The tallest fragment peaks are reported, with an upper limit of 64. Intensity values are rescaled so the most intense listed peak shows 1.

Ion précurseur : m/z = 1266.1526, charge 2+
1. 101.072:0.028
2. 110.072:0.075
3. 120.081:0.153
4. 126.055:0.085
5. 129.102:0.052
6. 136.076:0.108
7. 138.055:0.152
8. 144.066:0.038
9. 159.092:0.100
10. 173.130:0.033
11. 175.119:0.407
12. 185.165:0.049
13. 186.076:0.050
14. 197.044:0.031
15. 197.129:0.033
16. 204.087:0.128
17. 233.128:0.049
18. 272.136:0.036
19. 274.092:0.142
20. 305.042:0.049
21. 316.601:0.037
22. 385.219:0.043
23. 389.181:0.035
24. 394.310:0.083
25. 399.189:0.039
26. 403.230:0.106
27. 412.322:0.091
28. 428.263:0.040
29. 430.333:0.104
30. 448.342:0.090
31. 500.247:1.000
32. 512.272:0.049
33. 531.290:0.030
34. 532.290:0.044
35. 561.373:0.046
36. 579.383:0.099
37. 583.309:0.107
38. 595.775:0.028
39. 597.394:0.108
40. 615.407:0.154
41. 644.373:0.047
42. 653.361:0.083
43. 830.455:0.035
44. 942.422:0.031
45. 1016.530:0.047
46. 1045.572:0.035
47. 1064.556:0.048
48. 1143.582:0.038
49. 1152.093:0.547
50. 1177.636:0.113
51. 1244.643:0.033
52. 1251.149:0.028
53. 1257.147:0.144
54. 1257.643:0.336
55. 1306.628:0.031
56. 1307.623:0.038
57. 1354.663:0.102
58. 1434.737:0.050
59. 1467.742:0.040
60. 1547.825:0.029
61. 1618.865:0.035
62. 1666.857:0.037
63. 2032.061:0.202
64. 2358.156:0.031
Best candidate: LDRDPASGTALQEISFWLNLER (0.99)
Molecular formula: C112H175N31O36
Cleavages seen: 12 of 21
Source protein: Cytoplasmic dynein 1 heavy chain 1 (DYNC1H1, Q14204)
Protein's organism: Homo sapiens
Neutral mass: 2530.291 Da
Order taken from the database: L1-D2, P5-T9, Q12-E13, S15-F16, N19-E21
Peaks accounted for: 101.072: immonium Q, 120.081: immonium F, 159.092: immonium W, 175.119: y1+, 272.136: int(DR), 385.219: b3+, 500.247: b4+, 531.290: y4+, 644.373: y5+, 830.455: y6+, 1016.530: y18++, 1064.556: y8+, 1143.582: y20-NH3++, 1152.093: y20++, 1177.636: y9+, 1257.147: precursor-H2O++, 1257.643: precursor-NH3++, 1354.663: b13+, 1434.737: y11+, 1467.742: b14+, 1547.825: y12+, 1618.865: y13+, 2032.061: y18+

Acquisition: The sample comes from Homo sapiens. The sample: material: bladder tissue; method: LC-MS/MS, Q Exactive HF. Cleaved with trypsin. Spectra were acquired by HCD fragmentation.